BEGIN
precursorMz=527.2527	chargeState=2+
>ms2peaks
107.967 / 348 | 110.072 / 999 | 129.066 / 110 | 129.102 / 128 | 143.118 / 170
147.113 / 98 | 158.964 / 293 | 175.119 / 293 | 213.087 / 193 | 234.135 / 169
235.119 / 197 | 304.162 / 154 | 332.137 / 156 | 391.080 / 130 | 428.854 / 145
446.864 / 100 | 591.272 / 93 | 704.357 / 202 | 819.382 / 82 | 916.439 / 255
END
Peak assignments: y1+ at 175.119; y2+ at 304.162; y5+ at 591.272; y6+ at 704.357; y7+ at 819.382; y8+ at 916.439; b2+ at 235.119; b3-H2O+ at 332.137; int(PD) at 213.087; immonium H at 110.072
Best hit: HPDISAQ[Deamidated]ER
Match confidence: probable
Modifications: deamidation on Q7
Formula: C43H68N14O17
Backbone bonds with an ion: 6 of 8
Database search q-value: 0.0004
Organism: Rattus norvegicus

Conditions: The sample was prepared from Rattus norvegicus. The study defines the protein composition of scent marks deposited by female rats and compares it with voided urine and clitoral gland extracts to identify the tissue origin of scent proteins. Samples come from Brown Norway and Wistar Han laboratory females and from wild-caught females, and were analysed by label-free quantitative proteomics. Sample details: method: nanoLC-MS/MS, data-dependent acquisition, label-free. Protease used: trypsin.